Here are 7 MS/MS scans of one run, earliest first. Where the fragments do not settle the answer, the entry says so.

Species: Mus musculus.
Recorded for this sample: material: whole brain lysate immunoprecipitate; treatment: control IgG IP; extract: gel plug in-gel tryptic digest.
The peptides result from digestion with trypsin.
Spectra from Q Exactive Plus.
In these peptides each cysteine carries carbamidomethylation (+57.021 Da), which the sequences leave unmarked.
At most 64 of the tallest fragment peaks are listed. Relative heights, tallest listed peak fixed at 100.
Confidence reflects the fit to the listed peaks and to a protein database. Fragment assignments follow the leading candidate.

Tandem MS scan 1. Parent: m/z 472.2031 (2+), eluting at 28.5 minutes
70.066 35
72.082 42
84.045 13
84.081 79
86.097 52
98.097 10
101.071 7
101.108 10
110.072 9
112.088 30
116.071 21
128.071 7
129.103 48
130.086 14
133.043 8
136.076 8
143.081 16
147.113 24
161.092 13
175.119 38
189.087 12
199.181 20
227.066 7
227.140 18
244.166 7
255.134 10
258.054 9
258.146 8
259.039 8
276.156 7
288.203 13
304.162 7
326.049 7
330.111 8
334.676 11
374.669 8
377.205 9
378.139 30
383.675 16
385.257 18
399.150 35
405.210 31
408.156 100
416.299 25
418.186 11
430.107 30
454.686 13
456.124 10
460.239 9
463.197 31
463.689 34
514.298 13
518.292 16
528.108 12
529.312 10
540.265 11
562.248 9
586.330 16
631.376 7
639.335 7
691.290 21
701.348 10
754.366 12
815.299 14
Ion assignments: none
Assignment: no peptide assigned
Measured neutral mass: 942.392 Da

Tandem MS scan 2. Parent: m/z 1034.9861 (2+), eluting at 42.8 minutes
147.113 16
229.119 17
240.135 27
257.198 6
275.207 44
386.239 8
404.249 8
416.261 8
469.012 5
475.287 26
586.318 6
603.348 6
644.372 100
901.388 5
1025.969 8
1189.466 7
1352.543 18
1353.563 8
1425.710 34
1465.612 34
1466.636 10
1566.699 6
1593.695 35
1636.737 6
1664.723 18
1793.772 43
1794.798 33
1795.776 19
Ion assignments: y1 (147.113); y2 (275.207); y3 (404.249); y4 (475.287); y5 (603.348); b2 (229.119); b7 (901.388); b9 (1189.466); b10 (1352.543); b11 (1465.612); b12 (1593.695); b13 (1664.723); b14 (1793.772); y2-H2O (257.198); y3-H2O (386.239); y5-NH3 (586.318); a13 (1636.737); parent-NH3 2+ (1025.969)
Assignment: VEEEEERCQYLQAEKK as its M+1 isotope (99%)
Matched intensity: 55%
Measured neutral mass: 2067.958 Da (M+1 peak)

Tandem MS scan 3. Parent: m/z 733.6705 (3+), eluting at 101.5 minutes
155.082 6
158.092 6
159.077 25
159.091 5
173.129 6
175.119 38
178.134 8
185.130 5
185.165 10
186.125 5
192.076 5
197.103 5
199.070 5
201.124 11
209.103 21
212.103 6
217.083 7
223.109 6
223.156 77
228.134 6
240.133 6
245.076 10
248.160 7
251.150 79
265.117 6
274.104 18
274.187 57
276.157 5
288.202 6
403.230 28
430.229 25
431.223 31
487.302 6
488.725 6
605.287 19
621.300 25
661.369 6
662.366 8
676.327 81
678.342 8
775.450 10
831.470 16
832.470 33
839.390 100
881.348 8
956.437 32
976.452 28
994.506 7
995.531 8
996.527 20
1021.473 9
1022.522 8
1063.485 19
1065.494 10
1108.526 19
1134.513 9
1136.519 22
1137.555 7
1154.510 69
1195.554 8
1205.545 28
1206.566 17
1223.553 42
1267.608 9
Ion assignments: y1 (175.119); y2 (274.187); y3 (403.230); y5 (605.287); y6 (676.327); y7 (839.390); y8 (976.452); y8 2+ (488.725); y9 (1063.485); y10 (1134.513); y11 (1205.545); b2 (159.077); b3 (274.104); b9 (881.348); b11 (1065.494); b12 (1136.519); b13 (1223.553); y1-NH3 (158.092); a12 (1108.526); a13 (1195.554); internal AL (185.130); internal DE-CO (217.083); internal DE (245.076)
Assignment: SADESGQALLAASHYASDEVR with a sodium ion in place of a proton (+21.982 Da); the site is not settled (90%)
Measured neutral mass: 2197.990 Da

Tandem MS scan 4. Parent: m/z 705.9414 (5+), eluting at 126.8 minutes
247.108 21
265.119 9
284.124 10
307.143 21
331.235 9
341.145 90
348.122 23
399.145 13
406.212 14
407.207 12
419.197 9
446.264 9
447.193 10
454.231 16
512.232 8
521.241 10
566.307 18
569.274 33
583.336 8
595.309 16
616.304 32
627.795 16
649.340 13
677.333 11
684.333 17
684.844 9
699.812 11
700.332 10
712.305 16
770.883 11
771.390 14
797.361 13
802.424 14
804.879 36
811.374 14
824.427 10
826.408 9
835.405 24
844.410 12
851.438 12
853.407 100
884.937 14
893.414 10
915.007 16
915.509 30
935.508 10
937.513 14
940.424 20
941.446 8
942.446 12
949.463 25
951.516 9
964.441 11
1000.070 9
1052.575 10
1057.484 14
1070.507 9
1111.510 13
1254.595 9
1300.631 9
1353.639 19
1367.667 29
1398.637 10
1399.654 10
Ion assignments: none
Assignment: no confident match
Measured neutral mass: 3524.671 Da

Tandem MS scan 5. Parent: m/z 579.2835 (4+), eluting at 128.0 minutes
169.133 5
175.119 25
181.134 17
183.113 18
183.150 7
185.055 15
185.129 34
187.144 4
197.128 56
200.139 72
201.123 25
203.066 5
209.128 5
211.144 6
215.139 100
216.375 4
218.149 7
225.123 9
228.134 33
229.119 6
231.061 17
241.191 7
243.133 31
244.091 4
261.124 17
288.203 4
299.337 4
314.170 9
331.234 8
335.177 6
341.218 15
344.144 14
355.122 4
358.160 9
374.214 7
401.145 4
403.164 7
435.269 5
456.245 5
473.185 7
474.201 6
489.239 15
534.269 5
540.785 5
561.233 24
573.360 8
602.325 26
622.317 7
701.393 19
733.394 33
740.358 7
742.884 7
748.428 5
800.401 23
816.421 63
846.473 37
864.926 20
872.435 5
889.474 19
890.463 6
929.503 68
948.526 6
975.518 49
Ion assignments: y1 (175.119); y8 2+ (540.785); y9 2+ (622.317); y11 2+ (742.884); y12 2+ (800.401); y13 2+ (864.926); b2 (243.133); b3 (358.160); b4 (473.185); b2-H2O (225.123); a2 (215.139); internal IDD (344.144)
Assignment: (ac)-SIDDLEDQLYHQLEQNRR (80%); alternatively something else (20%)
Measured neutral mass: 2313.105 Da

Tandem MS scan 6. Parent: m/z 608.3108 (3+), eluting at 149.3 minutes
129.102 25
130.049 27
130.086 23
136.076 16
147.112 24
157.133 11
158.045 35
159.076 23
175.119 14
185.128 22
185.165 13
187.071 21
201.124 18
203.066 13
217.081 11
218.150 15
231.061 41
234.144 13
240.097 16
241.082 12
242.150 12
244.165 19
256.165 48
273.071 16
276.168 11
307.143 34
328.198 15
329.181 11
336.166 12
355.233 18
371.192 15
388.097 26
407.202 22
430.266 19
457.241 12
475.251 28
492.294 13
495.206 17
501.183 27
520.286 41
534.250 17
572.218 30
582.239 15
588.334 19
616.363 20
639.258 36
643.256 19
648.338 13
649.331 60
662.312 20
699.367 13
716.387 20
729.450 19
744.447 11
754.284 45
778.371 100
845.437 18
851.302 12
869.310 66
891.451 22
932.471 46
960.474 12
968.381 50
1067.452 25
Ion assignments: y1 (147.112); y2 (218.150); y4 (475.251); y5 (588.334); y6 (716.387); y7 (845.437); y8 (932.471); b3 (336.166); b4 (407.202); b5 (520.286); b6 (649.331); b7 (778.371); b8 (891.451); y1-H2O (129.102); y1-NH3 (130.086); y2-NH3 (201.124); y3-H2O (328.198); y3-NH3 (329.181); y4-H2O (457.241); y6-NH3 (699.367); b9-H2O (960.474); a5 (492.294); internal EQL (371.192)
Assignment: (+26)-HATALEELSEQLEQAK (80%); alternatively something else (20%)
Measured neutral mass: 1821.911 Da

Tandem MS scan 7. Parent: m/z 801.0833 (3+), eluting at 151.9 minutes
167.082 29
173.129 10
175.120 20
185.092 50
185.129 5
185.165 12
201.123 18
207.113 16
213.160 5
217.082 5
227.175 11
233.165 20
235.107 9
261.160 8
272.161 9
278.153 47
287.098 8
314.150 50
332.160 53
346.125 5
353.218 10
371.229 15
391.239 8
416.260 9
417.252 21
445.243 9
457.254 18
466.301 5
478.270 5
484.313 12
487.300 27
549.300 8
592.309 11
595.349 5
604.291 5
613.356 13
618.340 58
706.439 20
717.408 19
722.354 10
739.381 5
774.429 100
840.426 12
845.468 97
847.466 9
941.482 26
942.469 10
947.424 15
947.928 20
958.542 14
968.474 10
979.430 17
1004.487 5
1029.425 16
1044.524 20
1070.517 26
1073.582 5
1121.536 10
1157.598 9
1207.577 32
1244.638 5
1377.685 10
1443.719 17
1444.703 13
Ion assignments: y1 (175.120); y3 (416.260); y4 (487.300); y5 (618.340); y6 (717.408); y7 (774.429); y8 (845.468); y9 (958.542); y10 (1073.582); y12 (1244.638); b2 (272.161); b3 (371.229); b4 (484.313); b5 (613.356); b9 (1044.524); b10 (1157.598); b13 2+ (722.354); b3-H2O (353.218); b4-H2O (466.301); b5-H2O (595.349); internal LA (185.129); internal VI-CO (185.165); internal VI (213.160); internal ES (217.082); internal GND (287.098)
Assignment: (ac)-TKVIESTQDLGNDLAGVMALQR (80%); alternatively something else (20%)
Measured neutral mass: 2400.228 Da